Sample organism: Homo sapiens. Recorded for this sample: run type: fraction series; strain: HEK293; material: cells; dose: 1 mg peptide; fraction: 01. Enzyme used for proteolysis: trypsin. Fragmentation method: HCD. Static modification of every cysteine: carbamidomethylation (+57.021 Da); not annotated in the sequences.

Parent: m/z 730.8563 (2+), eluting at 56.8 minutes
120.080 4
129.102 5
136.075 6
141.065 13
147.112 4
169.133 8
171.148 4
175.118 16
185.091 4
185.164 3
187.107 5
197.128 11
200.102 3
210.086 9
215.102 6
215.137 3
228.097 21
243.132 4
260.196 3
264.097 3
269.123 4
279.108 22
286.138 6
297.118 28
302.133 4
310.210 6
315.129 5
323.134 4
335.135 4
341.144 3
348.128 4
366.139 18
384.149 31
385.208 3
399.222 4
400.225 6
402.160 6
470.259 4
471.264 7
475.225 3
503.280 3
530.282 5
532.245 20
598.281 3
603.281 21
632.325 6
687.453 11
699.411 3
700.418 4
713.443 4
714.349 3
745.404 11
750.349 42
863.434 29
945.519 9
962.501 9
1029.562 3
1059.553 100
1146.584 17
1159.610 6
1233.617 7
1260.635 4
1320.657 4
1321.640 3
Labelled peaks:
y1: 175.118
y4: 475.225
y5: 532.245
y6: 603.281
y7: 750.349
y8: 863.434
y9: 962.501
y10: 1059.553
y10++: 530.282
y11: 1146.584
y12: 1233.617
y13: 1320.657
b1: 141.065
b2: 228.097
b3: 315.129
b4: 402.160
b6: 598.281
b2-H2O: 210.086
b3-H2O: 297.118
b4-H2O: 384.149
a2: 200.102
internal-PV-CO: 169.133
internal-SP: 185.091
internal-PV: 197.128
internal-PVI: 310.210
immonium F: 120.080
Leading candidate: [Carbamyl]-PSSSPVIFAGGQDR (almost certain)
Mods: carbamylation on the N-terminus | Backbone bonds with an ion: 11 of 13 | Source protein: Poly(rC)-binding protein 2 (PCBP2, Q15366) | Protein positions: 186-199 | Neutral mass: 1459.698 Da | Stretches of unproven order: G11-D13